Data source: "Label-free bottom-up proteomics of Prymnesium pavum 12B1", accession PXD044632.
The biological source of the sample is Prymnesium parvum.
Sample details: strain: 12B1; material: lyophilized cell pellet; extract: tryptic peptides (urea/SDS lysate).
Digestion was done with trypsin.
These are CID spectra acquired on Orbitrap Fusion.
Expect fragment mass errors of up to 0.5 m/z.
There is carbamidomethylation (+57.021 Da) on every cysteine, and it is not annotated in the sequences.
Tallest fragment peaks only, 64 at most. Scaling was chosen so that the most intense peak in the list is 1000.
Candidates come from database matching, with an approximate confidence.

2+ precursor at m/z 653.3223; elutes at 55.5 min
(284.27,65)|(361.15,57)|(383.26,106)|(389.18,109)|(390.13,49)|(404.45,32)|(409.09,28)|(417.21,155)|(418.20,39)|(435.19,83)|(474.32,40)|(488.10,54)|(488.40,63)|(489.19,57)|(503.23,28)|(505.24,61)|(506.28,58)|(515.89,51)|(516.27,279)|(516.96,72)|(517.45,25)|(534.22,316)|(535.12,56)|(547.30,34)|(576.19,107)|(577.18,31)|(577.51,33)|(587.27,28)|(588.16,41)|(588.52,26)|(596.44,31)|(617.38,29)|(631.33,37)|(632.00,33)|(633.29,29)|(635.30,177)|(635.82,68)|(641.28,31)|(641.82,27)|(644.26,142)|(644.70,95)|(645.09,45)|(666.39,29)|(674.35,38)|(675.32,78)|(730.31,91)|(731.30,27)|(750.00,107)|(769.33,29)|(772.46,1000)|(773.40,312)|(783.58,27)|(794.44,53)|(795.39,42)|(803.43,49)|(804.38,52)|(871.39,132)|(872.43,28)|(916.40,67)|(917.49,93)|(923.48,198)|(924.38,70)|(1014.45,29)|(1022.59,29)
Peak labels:
505.24 y4
576.19 y5
675.32 y6
772.46 y7
871.39 y8
435.19 b4
534.22 b5
631.33 b6
730.31 b7
417.21 b4-H2O
516.27 b5-H2O
644.26 precursor-H2O(2+)
418.20 b4-H2O M+1
535.12 b5 M+1
577.18 y5 M+1
731.30 b7 M+1
773.40 y7 M+1
872.43 y8 M+1
Peptide call: ETGFVPVATNDR
Posterior probability: 99%
Modified residues: none; Mass error: -4.6 ppm; Share of listed intensity explained: 54%; Cleavages seen: 5 of 11; From protein: PS II complex 12 kDa extrinsic protein (AB1Y20_013226, A0AB34IMK9); Residues: 91-102; Protein's organism: Prymnesium parvum; Precursor neutral mass: 1304.630 Da; Residues whose order the peaks leave open: E1-F4, T9-R12